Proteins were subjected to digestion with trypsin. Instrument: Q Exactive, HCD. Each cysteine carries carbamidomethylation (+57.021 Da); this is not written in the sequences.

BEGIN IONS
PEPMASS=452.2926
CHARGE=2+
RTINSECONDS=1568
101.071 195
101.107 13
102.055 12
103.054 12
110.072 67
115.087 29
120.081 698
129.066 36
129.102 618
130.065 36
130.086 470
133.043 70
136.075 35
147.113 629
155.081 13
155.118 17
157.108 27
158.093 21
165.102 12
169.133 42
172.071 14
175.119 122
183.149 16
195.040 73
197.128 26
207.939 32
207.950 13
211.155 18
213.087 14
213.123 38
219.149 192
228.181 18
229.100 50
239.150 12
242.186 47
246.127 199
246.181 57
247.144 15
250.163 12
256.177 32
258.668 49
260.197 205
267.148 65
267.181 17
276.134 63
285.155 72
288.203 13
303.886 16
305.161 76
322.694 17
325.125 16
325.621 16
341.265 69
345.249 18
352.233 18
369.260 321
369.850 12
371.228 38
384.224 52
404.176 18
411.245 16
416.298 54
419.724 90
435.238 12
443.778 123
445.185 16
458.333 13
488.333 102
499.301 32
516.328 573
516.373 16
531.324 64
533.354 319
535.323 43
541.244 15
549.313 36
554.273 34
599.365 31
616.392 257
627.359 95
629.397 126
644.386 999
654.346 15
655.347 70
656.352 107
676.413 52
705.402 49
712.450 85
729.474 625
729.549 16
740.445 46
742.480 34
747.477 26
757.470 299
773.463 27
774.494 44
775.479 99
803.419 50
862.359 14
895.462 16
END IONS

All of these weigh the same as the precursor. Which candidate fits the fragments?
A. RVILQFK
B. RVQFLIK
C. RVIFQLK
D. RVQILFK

C - RVIFQLK.

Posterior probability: 0.99
Peak identities: y(1)+ at 147.113 | y(2)+ at 260.197 | y(4)+ at 535.323 | y(6)+ at 747.477 | b(2)+ at 256.177 | b(3)+ at 369.260 | b(4)+ at 516.328 | b(4)++ at 258.668 | b(5)+ at 644.386 | b(5)++ at 322.694 | b(6)+ at 757.470 | y(1)-H2O+ at 129.102 | y(1)-NH3+ at 130.086 | y(2)-H2O+ at 242.186 | y(3)-NH3+ at 371.228 | b(2)-NH3+ at 239.150 | b(3)-NH3+ at 352.233 | b(4)-NH3+ at 499.301 | b(5)-NH3+ at 627.359 | b(6)-NH3+ at 740.445 | a(2)+ at 228.181 | a(3)+ at 341.265 | a(4)+ at 488.333 | a(5)+ at 616.392 | a(6)+ at 729.474 | precursor-NH3++ at 443.778 | int FQ at 276.134 | imm Q at 101.071 | imm K at 101.107 | imm F at 120.081